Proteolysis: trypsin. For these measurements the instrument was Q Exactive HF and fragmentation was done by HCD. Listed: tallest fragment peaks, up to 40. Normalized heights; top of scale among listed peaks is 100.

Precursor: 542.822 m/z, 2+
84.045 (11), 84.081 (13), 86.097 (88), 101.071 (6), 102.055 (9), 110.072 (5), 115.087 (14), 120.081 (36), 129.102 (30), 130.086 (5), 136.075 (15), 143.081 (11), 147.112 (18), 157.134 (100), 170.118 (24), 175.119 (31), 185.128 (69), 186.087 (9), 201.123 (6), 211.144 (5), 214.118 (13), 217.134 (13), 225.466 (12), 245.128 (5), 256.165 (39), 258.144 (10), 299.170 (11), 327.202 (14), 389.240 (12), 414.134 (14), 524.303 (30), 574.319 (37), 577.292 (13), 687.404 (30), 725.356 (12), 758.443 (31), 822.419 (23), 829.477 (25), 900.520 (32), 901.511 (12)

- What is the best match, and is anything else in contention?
  ALAAALGQIEK, 99%

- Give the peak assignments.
    84.045 imm(E-H2O)
  84.081 imm(K-NH3)
  86.097 imm(L/I)
  101.071 imm(Q)
  102.055 imm(E)
  115.087 int. AA-CO
  129.102 y1-H2O
  130.086 y1-NH3
  143.081 int. AA
  147.112 y1
  157.134 a2
  185.128 b2
  186.087 int. GQ
  214.118 int. AAA
  256.165 b3
  258.144 y2-H2O
  299.170 int. LGQ
  327.202 b4
  389.240 y3
  574.319 y5
  687.404 y6
  758.443 y7
  829.477 y8
  900.520 y9